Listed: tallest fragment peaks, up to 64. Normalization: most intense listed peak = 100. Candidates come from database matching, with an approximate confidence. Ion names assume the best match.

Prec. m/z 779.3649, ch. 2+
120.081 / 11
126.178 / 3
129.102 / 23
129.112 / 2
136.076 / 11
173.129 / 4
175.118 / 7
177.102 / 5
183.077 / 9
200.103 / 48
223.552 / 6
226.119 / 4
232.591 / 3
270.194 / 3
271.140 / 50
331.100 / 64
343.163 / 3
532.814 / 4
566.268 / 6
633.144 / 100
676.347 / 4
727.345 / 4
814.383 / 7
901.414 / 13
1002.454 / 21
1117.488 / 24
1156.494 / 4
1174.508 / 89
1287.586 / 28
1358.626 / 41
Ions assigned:
* 1174.508 = y10
* 271.140 = b3
* 200.103 = b2
* 1358.626 = y12
* 1287.586 = y11
* 1117.488 = y9
* 1002.454 = y8
* 901.414 = y7
* 120.081 = Imm-F
* 183.077 = b2-NH3
* 175.118 = y1
* 814.383 = y6
* 1156.494 = y10-H2O
* 727.345 = y5
ID: AQALGDTSSLEFM(diox)R
Match confidence: 85%
Runners-up: n/a
Modifications: dioxidation on M13
Elemental formula: C64H104N18O25S
Share of listed intensity explained: 60%
Backbone bonds with an ion: 9 of 13
Neutral mass: 1556.715 Da
Stretches of unproven order: A1-Q2, L10-M13

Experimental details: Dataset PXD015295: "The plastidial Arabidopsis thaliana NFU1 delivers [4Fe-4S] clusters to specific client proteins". Organism: Arabidopsis thaliana. Sample details: material: seedlings; time: 14 days; extract: anti-GFP co-immunoprecipitate. Protease used: trypsin. The instrument used was Q Exactive. Fragment m/z values are singly charged equivalents where a charge could be assigned, and as recorded otherwise.